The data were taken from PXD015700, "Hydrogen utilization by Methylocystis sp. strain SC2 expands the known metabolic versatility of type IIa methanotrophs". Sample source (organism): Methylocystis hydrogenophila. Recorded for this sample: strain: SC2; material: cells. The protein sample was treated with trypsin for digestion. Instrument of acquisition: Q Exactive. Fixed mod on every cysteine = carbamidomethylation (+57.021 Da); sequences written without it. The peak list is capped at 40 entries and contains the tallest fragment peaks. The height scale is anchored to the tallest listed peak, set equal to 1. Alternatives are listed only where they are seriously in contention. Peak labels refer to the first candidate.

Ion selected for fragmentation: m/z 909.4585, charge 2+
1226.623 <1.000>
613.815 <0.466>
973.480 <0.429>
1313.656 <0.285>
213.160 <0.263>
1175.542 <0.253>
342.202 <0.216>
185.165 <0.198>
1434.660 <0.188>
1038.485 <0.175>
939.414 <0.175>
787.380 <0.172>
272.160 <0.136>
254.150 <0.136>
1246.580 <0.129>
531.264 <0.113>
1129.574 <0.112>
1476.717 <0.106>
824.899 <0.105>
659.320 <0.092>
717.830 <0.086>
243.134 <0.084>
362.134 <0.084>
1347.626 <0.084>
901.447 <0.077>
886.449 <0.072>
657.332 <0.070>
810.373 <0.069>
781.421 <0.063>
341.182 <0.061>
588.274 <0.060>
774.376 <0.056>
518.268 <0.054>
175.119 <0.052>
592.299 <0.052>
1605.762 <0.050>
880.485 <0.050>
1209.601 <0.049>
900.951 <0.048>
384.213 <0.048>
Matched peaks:
| m/z | ion |
|---|---|
| 175.119 | y1 +R |
| 531.264 | y5 |
| 659.320 | y6 +Q |
| 787.380 | y7 +Q |
| 886.449 | y8 +V |
| 973.480 | y9 +S |
| 1129.574 | y11 +GV |
| 1226.623 | y12 +P |
| 613.815 | y12^2 |
| 1313.656 | y13 +S |
| 657.332 | y13^2 |
| 1476.717 | y14 +Y |
| 1605.762 | y15 +E |
| 213.160 | b2 +VL |
| 342.202 | b3 +E |
| 592.299 | b5 +YS |
| 1209.601 | y12-17 |
| 185.165 | a2 |
| 900.951 | p-17^2 |
| 243.134 | internal LE |
| 254.150 | internal PGV |
| 341.182 | internal SPGV |
| 901.447 | p-17^2 13C |
Possible identities: {"VLEYSPGVSVQQGNNAR": "99%"}
Molecular formula: C77H124N24O27
Theoretical neutral mass: 1816.9068 Da
Mass error: -2.4 ppm
Cleavages seen: 11 of 16
Likely co-fragmented peptide: GITISTAHVEYETQNR, 2+, precursor 909.95. Ions: b3 272.160, y4 518.268, b8 781.421, y6 810.373, b9 880.485, y7 939.414, y8 1038.485, y9 1175.542, y10 1246.580, y11 1347.626, y12 1434.660